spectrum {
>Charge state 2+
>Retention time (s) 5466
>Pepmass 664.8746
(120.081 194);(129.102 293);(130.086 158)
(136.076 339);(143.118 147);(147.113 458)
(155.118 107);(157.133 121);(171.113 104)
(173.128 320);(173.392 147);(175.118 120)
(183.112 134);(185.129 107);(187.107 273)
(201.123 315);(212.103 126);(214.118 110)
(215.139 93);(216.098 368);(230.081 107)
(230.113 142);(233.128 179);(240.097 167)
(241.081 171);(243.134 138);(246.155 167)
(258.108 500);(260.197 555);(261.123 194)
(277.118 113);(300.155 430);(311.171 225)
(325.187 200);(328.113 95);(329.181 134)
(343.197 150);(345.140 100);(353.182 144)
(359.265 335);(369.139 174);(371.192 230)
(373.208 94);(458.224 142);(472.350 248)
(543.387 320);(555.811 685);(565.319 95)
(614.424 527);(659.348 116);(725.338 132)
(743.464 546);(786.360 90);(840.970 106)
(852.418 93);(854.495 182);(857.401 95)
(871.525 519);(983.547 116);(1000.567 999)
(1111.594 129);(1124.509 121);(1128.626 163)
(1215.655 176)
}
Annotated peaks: 129.102 y1-H2O, 130.086 y1-NH3, 147.113 y1, 157.133 internal-AL-CO, 173.128 a2, 183.112 b2-H2O, 185.129 internal-AL, 201.123 b2, 216.098 internal-SQ, 230.113 internal-QE-CO, 240.097 internal-QE-H2O, 258.108 internal-QE, 260.197 y2, 311.171 b3-H2O, 329.181 b3, 345.140 internal-SQE, 359.265 y3, 458.224 b4, 472.350 y4, 543.387 y5, 555.811 y10-H2O++, 614.424 y6, 743.464 y7, 786.360 b7, 854.495 y8-NH3, 857.401 b8, 871.525 y8, 983.547 y9-NH3, 1000.567 y9, 1111.594 y10-NH3, 1128.626 y10, 1215.655 y11
Ranked matches: {"LSQEQEAALVLK": 0.99}
Elemental formula: C58H101N15O20
Precursor error: -0.1 ppm
Cleavages seen: 11 of 11
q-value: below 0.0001
Neutral mass: 1327.735 Da
Residues the ladder does not order: none

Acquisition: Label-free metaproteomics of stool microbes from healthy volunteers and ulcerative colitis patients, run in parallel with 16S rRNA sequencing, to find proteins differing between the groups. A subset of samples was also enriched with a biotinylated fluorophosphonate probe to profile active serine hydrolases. The sample: organism: human gut microbiota; material: fecal microbes (stool). Digest: trypsin. Spectra from Orbitrap Fusion, fragmentation method HCD.